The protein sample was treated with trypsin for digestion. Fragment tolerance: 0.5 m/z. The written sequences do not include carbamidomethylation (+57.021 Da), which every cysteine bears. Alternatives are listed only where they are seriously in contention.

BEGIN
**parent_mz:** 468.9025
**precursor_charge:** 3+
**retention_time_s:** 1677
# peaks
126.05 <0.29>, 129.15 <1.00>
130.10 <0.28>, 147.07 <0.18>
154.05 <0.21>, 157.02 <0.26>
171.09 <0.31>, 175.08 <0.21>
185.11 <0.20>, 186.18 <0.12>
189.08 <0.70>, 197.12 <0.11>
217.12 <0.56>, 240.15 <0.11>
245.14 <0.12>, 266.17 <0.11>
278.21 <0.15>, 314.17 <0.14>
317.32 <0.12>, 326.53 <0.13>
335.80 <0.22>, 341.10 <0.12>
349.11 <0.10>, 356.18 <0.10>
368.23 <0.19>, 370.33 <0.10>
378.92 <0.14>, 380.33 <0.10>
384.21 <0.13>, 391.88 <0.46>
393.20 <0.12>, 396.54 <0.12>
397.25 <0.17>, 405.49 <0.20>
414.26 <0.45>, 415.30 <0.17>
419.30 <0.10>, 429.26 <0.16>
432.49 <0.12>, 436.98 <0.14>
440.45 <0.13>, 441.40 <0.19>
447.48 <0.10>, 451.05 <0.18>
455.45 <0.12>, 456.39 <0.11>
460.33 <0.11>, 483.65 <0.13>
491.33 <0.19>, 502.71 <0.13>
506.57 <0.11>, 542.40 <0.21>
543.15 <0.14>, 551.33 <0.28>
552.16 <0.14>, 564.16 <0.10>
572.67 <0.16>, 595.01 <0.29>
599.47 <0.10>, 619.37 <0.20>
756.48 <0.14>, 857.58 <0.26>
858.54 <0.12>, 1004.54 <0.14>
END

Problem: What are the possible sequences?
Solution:
1) SESPFTHKVNMK (99%)

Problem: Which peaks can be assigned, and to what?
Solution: 129.15: y1-H2O | 147.07: y1 | 189.08: a2 | 217.12: b2 | 278.21: y2 | 378.92: y6²⁺ | 391.88: y3 | 429.26: y7²⁺ | 491.33: y4 | 502.71: y8²⁺ | 551.33: y9²⁺ | 595.01: y10²⁺ | 619.37: y5 | 756.48: y6 | 857.58: y7 | 858.54: y7 iso1 | 1004.54: y8